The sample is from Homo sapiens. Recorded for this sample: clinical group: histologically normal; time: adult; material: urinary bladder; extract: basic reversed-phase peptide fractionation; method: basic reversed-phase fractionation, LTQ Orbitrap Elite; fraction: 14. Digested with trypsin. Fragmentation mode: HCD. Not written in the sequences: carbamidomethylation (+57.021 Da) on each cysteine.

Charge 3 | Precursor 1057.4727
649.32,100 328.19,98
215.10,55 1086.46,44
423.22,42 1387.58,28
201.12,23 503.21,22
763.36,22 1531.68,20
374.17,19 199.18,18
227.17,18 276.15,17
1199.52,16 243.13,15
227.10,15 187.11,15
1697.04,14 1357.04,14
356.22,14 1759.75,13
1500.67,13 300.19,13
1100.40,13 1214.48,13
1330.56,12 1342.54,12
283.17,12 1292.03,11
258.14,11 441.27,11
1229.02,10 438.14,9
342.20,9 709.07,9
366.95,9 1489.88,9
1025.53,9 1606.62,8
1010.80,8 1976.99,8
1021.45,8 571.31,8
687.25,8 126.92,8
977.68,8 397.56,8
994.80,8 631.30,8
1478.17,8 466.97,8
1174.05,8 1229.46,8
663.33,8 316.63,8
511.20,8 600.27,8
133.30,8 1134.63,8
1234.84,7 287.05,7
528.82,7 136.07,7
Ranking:
1) VDILENQTMDNHMQLGMICYNPEFEK with an M+1 precursor (medium)
2) VDILEN[Deamidated]QTMDNHMQLGMICYNPEFEK (very low)
Observed mass: 3169.396 Da (M+1 peak)
Fragment annotation under the best match: 649.32 y5, 328.19 b3, 215.10 b2, 1086.46 y8, 423.22 y3, 1387.58 y11, 503.21 internal PEFE, 763.36 y6, 374.17 internal PEF, 199.18 internal IL-CO, 227.17 internal IL, 276.15 y2, 1199.52 y9, 243.13 internal LE, 227.10 internal PE, 187.11 a2, 356.22 internal ILE, 1500.67 y12, 300.19 a3, 1330.56 y10, 1292.03 y21-NH3(2+), 258.14 y2-H2O, 441.27 b4, 438.14 internal CYN, 342.20 internal DIL, 631.30 y5-H2O, 1478.17 y24(2+), 511.20 internal NHMQ, 600.27 y9(2+)